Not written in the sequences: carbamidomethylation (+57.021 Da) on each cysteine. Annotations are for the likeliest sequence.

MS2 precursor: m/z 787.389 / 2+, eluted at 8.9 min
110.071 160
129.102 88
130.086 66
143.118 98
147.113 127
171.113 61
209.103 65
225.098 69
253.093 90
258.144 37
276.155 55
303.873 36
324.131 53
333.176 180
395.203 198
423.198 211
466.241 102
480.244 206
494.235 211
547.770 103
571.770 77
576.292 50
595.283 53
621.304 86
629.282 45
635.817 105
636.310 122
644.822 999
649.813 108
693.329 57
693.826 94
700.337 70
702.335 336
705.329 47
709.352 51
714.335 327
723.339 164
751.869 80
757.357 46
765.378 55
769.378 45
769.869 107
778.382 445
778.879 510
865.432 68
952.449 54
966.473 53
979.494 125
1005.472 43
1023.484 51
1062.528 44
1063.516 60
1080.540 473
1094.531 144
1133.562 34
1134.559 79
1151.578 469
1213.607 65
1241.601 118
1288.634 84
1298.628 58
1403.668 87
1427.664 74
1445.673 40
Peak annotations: 110.071 H immonium; 129.102 y1-H2O; 130.086 y1-NH3; 143.118 a2; 147.113 y1; 171.113 b2; 209.103 int HA; 225.098 int DH-CO; 253.093 int DH; 258.144 a3; 276.155 y2; 324.131 int DHA; 333.176 y3; 395.203 a4; 423.198 b4; 466.241 a5; 480.244 y4; 494.235 b5; 547.770 b10²⁺; 576.292 y10²⁺; 595.283 b6; 621.304 b11²⁺; 635.817 y11-H2O²⁺; 636.310 y11-NH3²⁺; 644.822 y11²⁺; 649.813 b12²⁺; 693.329 y12-H2O²⁺; 693.826 y12-NH3²⁺; 702.335 y12²⁺; 705.329 b13-H2O²⁺; 709.352 y6; 714.335 b13²⁺; 751.869 y13²⁺; 778.382 p-H2O²⁺; 778.879 p-NH3²⁺; 865.432 b8; 966.473 b9; 979.494 y8; 1062.528 y9-H2O; 1063.516 y9-NH3; 1080.540 y9; 1094.531 b10; 1133.562 y10-H2O; 1134.559 y10-NH3; 1151.578 y10; 1213.607 a11; 1241.601 b11; 1288.634 y11; 1298.628 b12; 1403.668 y12; 1427.664 b13
Proposed sequence: AVDHATNRTQFGEK - 0.99
Theoretical neutral mass: 1572.7645 Da; Intensity explained: 90%; Cleavages seen: 12 of 13; Protein's organism: Homo sapiens; Stretches of unproven order: N7-R8

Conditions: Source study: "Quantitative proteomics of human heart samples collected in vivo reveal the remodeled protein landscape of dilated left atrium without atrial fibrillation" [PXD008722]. Sample source (organism): Homo sapiens. Experimental condition: material: right atrium biopsy; clinical group: mitral valve regurgitation; fraction: 9. Digestion: trypsin. How were the spectra acquired? On Q Exactive, using HCD.